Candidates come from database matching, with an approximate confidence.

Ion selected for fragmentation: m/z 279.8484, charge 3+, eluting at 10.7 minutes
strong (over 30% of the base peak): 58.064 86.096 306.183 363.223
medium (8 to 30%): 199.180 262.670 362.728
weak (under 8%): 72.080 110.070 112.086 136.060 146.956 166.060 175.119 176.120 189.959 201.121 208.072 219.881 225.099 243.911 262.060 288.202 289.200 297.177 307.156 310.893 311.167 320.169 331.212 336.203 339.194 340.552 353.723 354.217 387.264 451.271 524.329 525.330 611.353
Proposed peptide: LISHVIR
Assignment confidence: 99%
Formula: C38H68N12O9
Explained intensity: 67%
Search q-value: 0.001
Neutral mass: 836.523 Da
Order not fixed by the main ion series: none
Fragment annotation:
72.080: imm. V
86.096: imm. L/I
110.070: imm. H
112.086: imm. R-NH3
175.119: y1+
199.180: a2+
201.121: internal IS
225.099: internal SH
262.670: y4++
288.202: y2+
297.177: y5-H2O++
306.183: y5++
353.723: y6-H2O++
354.217: y6-NH3++
362.728: y6++
387.264: y3+
451.271: b4+
524.329: y4+
611.353: y5+

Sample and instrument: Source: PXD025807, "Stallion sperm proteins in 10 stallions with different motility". The sample was taken from Equus caballus. Sample conditions: material: spermatozoa; method: reversed-phase UHPLC, positive ESI, Q-TOF, auto MS/MS, label-free. Protease: trypsin. Peptides were fragmented with CID.